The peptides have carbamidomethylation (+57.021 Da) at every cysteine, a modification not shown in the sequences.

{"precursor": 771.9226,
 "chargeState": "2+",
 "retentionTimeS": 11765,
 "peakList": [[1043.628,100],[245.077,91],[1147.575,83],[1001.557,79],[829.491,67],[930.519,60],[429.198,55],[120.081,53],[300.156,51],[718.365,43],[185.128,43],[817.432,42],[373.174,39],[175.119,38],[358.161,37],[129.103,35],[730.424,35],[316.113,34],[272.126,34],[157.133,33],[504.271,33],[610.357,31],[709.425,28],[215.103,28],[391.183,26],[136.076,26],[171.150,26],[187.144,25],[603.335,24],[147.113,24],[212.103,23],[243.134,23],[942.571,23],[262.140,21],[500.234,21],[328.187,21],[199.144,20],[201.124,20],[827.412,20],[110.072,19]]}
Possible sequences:
- LADELALVDVIEDK 45%
- LADELALVDVLEDK 45%
Leucine and isoleucine cannot be told apart here.
Neutral mass: 1541.831 Da
Assignments, assuming the first:
- 129.10: y1-H2O
- 147.11: y1
- 157.13: a2
- 185.13: b2
- 262.14: y2
- 300.16: b3
- 316.11: int ADE
- 328.19: int LVD
- 358.16: int DEL
- 373.17: y3-H2O
- 391.18: y3
- 429.20: b4
- 504.27: y4
- 603.34: y5
- 718.37: y6
- 817.43: y7
- 930.52: y8
- 1001.56: y9

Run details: Species sampled: Homo sapiens. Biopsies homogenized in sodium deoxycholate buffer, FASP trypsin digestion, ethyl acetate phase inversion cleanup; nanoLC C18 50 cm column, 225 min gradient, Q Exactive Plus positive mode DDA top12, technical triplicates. Conditions of this sample: material: colon mucosa biopsy (sigmoid); clinical group: healthy control; method: nanoLC C18, Q Exactive Plus, positive DDA, label-free. Dissociation method: HCD.